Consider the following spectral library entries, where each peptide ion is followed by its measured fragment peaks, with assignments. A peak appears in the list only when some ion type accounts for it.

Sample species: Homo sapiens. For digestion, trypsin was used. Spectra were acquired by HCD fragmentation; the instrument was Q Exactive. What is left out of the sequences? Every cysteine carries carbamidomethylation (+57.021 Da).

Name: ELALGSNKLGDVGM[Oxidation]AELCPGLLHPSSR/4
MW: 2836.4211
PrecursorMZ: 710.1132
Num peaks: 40
102.055 6 a1
110.071 10 imm H
133.043 9 imm C(cam)
155.081 4 internal PG
157.133 9 internal LA-CO
175.119 5 y1
185.128 6 internal LA
201.087 6 internal AE
205.064 6 internal GM[Oxidation]
215.139 56 a2
225.123 9 b2-H2O
243.133 30 b2
268.165 11 internal PGL
274.122 5 internal LC
292.150 6 y5++
296.160 13 b3-H2O
314.170 29 b3
381.249 7 internal PGLL
405.142 4 internal GM[Oxidation]AE
446.235 66 y4
482.271 47 y9++
518.307 6 internal PGLLH
553.775 5 y10-NH3++
562.286 21 y10++
583.293 33 y5
618.829 9 y11++
674.344 4 y12-H2O++
683.349 5 y12++
696.377 21 y6
718.866 10 y13++
809.465 5 y7
820.893 6 y15++
866.486 10 y8
870.433 4 y16++
963.534 100 y9
1012.996 4 y19++
1080.566 10 b11-H2O
1098.578 6 b11
1123.565 27 y10
1236.650 12 y11
Probability correct: 0.99

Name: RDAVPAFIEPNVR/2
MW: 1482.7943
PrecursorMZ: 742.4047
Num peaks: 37
102.055 9 imm E
120.081 22 imm F
143.118 7 internal AV-CO
157.108 10 y1-H2O
171.112 6 internal AV
175.119 46 y1
212.103 10 internal PN
215.139 10 internal IE-CO
243.133 6 internal IE
255.108 6 b2-NH3
272.135 17 b2
311.171 9 internal PNV
326.145 9 b3-NH3
343.171 6 b3
414.245 9 a4
425.214 9 b4-NH3
442.239 18 b4
468.256 24 y4-NH3
485.282 75 y4
610.330 7 b6
733.403 8 parent-H2O++
733.891 91 parent-NH3++
757.400 15 b7
842.486 10 a8
870.481 11 b8
945.514 6 y8
971.531 24 a9
982.494 9 b9-NH3
999.523 100 b9
1042.566 63 y9
1141.629 7 y10
1210.620 11 b11
1212.672 24 y11
1281.700 18 a12
1309.690 13 b12
1310.674 7 y12-NH3
1327.696 19 y12
Probability correct: 0.99

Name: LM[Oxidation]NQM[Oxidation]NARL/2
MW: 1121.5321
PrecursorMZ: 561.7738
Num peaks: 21
101.071 7 imm Q
197.128 25 b2-CH4SO
261.126 35 b2
288.203 14 y2
311.171 7 b3-CH4SO
359.240 11 y3
375.169 5 b3
473.231 16 y8-CH4SO++
473.282 22 y4
496.717 7 y8-NH3++
505.230 14 y8++
529.773 22 parent-CH4SO++
556.319 17 y5-CH4SO
620.316 26 y5
684.377 15 y6-CH4SO
748.375 21 y6
798.420 100 y7-CH4SO
845.392 11 y7-NH3
862.418 90 y7
945.456 13 y8-CH4SO
1009.453 8 y8
Probability correct: 0.99